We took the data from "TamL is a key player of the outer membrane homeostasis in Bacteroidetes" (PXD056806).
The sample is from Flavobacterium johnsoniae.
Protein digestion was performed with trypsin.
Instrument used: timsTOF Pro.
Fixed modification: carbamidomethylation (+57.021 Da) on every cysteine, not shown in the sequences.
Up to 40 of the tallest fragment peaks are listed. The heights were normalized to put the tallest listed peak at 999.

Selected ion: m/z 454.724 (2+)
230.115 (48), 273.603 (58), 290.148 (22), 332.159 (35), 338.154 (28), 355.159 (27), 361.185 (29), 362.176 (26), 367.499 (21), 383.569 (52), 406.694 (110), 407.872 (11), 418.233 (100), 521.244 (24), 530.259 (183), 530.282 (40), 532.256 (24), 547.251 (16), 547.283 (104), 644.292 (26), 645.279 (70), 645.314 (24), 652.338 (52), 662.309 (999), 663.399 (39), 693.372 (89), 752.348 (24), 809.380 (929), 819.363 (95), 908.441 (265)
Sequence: VFDEKDR (confidence 0.99)
Formula: C39H61N11O14
Calculated mass: 907.4399 Da
Explained intensity: 76%
Cleavages seen: 5 of 6
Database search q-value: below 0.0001
Precursor neutral mass: 907.433 Da
Annotated peaks: y2 = 290.148 | b3 = 362.176 | y3 = 418.233 | y4-NH3 = 530.259 | y4 = 547.283 | y5-H2O = 644.292 | y5-NH3 = 645.279 | y5 = 662.309 | y6 = 809.380 | precursor = 908.441